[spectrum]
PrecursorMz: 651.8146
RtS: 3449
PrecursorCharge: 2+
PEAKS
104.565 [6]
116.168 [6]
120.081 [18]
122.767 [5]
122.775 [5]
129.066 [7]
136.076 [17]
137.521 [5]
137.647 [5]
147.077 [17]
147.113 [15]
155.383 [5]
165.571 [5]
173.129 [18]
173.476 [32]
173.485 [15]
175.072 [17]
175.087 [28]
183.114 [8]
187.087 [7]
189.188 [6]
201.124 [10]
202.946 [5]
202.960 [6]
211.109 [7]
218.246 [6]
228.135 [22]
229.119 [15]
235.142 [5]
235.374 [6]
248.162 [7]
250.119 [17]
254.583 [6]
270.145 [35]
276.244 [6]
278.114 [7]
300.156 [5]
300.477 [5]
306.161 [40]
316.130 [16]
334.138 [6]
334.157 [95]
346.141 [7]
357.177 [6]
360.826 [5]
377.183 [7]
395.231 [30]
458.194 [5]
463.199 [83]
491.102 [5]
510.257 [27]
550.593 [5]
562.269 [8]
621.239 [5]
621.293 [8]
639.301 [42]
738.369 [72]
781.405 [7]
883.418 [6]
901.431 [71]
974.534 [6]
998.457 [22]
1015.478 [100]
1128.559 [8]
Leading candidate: SSINYVEDFTK 99%
Chemical formula: C58H87N13O21
Calculated monoisotopic mass: 1301.6139 Da
Cleavages seen: 9 of 10
Source protein: Glycolate oxidase, subunit GlcD (glcD, Q726S9)
Position in protein: 257-267
Taxon: Nitratidesulfovibrio vulgaris
Precursor neutral mass: 1301.615 Da
Explained peaks:
ion	m/z
y8	1015.478
y6	738.369
y7	901.431
y5	639.301
b3-H2O	270.145
y3	395.231
y4	510.257
y8-NH3	998.457
int IN	228.135
int SI-CO	173.129
F immonium	120.081
b2	175.072
a2	147.077
int NY-CO	250.119
Y immonium	136.076
y1	147.113
int VE	229.119
int SI	201.124
y9	1128.559
y5-H2O	621.293
int SI-H2O	183.114
int NY	278.114
int NYV	377.183
y2	248.162
int VE-H2O	211.109
y7-H2O	883.418

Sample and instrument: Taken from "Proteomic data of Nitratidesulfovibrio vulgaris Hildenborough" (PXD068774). The specimen is from Nitratidesulfovibrio vulgaris str. Hildenborough. Experimental condition: strain: Hildenborough DSM 644; material: whole cell pellet; treatment: no sulfamethoxazole; dose: 0 µM; medium: hydrogen, acetate, sulfate; time: day 31, late stationary phase; extract: tryptic digest of crude extract. Protease used: trypsin. Peptides were fragmented with HCD and the spectra were recorded on Orbitrap Fusion.